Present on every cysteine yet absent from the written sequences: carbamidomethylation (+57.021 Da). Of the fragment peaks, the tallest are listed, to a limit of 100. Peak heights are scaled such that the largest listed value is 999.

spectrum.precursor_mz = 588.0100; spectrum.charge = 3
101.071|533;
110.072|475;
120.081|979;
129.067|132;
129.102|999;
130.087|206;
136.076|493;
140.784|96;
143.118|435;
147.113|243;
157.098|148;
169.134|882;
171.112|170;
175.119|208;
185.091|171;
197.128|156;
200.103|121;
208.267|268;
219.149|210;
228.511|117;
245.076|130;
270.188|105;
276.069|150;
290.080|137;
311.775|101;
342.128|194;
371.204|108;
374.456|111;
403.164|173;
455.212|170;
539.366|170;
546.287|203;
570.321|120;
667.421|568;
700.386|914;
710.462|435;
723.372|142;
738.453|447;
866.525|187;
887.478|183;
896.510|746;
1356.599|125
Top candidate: IRVGLQAQPVPDEIVK
Chance of being right: 90%
PTMs: none; Formula: C79H136N22O23; Mass error: -3.8 ppm; Matched intensity: 47%; Bond coverage: 7 of 15; Protein: Ankyrin-3 (ANK3, Q12955); Organism: Homo sapiens; Neutral mass: 1761.008 Da; Order not fixed by the main ion series: I1-R2, V3-L5, P9-V10, P11-V15
Matched peaks: 101.07 = Imm-Q, 129.10 = y1-H2O, 130.09 = y1-NH3, 147.11 = y1, 270.19 = b2, 342.13 = PDE internal, 455.21 = PDEI internal, 539.37 = b5, 667.42 = b6, 700.39 = y6, 710.46 = a7, 738.45 = b7, 866.53 = b8, 896.51 = y8

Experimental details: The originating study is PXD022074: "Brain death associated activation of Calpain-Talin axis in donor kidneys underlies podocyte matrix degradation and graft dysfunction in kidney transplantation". The material is from Homo sapiens. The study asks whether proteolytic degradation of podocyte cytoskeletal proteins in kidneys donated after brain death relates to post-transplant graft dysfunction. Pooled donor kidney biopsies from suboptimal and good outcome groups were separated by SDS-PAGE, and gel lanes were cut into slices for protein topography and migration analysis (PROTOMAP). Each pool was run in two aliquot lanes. Sample conditions: run type: fraction series; material: kidney cortex biopsy, pooled; fraction: gel slice 06. The digest was prepared with trypsin. Instrument of acquisition: Q Exactive HF.